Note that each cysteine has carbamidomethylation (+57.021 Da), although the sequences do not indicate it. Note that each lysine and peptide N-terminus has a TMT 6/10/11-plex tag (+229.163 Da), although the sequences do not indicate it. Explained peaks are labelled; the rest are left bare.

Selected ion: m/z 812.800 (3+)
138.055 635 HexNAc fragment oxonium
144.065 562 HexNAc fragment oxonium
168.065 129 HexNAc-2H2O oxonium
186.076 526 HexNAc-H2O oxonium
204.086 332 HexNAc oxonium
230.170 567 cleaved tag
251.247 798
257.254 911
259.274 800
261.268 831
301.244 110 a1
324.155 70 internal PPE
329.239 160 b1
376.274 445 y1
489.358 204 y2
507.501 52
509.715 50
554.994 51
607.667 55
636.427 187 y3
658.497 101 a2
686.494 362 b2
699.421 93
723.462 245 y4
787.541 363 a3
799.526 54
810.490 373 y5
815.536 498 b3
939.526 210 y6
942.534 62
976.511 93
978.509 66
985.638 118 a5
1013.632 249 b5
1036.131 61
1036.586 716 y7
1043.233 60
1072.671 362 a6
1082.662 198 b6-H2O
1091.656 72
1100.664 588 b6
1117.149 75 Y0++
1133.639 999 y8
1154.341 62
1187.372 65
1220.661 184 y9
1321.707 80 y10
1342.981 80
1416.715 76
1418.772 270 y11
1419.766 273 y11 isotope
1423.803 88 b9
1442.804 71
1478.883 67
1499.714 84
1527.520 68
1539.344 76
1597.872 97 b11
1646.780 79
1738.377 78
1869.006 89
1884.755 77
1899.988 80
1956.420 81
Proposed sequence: VKEPTSPPESSFIK with O-linked sugar of composition HexNAc1 (+203.079 Da) (unlocalised) 0.90
Observed mass: 2435.378 Da

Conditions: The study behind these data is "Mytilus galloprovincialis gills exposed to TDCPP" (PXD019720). Biological source: Mytilus galloprovincialis. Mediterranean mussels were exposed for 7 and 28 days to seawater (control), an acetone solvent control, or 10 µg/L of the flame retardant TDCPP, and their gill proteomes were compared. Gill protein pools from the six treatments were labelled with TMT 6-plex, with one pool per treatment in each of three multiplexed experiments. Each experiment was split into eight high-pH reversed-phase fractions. Sample details: run type: fraction series; material: gills; mixed conditions: control, solvent control (acetone) and TDCPP 10 µg/L at 7 and 28 days; extract: high pH reversed-phase peptide fraction; fraction: fraction 6. The digest was prepared with trypsin. Acquisition was done on LTQ Orbitrap Elite.